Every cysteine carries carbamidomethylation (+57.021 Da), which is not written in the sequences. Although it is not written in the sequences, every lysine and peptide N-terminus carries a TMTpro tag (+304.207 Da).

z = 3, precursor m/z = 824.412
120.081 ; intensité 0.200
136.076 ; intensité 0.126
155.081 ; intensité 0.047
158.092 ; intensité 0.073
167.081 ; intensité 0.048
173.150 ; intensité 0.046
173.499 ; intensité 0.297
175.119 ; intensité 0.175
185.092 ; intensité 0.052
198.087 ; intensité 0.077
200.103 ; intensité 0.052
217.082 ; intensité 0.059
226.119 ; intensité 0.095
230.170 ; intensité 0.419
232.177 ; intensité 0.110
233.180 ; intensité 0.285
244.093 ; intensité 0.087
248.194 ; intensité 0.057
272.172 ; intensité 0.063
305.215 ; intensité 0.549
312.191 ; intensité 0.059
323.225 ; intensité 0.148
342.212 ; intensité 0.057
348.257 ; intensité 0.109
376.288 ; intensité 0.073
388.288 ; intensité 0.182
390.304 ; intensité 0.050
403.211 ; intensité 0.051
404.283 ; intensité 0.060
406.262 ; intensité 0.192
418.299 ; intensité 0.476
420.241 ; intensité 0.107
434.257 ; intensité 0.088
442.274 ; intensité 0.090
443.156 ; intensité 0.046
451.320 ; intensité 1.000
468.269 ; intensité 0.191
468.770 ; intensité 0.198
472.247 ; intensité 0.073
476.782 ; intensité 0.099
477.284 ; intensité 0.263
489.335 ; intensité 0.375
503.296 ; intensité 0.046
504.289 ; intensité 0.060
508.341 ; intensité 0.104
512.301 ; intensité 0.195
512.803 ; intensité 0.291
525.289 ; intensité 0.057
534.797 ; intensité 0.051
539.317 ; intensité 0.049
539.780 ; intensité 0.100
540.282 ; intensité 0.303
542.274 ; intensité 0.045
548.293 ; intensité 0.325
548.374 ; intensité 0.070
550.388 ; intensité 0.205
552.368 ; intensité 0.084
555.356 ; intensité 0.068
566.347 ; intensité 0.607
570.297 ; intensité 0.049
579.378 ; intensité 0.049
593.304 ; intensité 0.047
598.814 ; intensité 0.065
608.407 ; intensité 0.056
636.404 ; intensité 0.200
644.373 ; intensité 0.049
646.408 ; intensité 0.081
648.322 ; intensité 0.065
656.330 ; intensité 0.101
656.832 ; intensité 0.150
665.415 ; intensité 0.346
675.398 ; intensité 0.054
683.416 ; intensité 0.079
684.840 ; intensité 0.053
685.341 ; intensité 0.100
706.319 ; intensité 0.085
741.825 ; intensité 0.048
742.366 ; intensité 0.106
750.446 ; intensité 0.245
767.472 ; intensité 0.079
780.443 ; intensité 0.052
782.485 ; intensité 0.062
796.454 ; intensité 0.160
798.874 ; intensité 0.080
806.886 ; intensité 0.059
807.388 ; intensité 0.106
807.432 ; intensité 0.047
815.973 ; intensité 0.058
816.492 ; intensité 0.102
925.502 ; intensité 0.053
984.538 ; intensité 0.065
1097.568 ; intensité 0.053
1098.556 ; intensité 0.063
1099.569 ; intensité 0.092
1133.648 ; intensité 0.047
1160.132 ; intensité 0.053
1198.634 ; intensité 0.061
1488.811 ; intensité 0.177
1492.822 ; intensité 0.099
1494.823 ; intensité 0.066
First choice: IAFNM(+15.99)FDTDGNEMVDK
Probability correct: 90%
Mods: oxidation on M5; Formula: C95[13C]14H169N21[15N]4O35S2; Intensity explained: 33%; Bond coverage: 9 of 15; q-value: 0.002; Order not shown by the fragments: M5-N11
Ion assignments: 120.081 -> imm F; 305.215 -> cleaved tag; 390.304 -> a1; 418.299 -> b1; 451.320 -> y1; 489.335 -> b2; 539.780 -> y7-H2O++; 566.347 -> y2; 608.407 -> a3; 636.404 -> b3; 665.415 -> y3; 750.446 -> b4; 796.454 -> y4; 925.502 -> y5

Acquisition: The sample analysed here came from Rattus norvegicus. Recorded for this sample: material: whole brain. Proteolysis was carried out with trypsin. The instrument was Orbitrap Fusion, and the fragmentation method was HCD.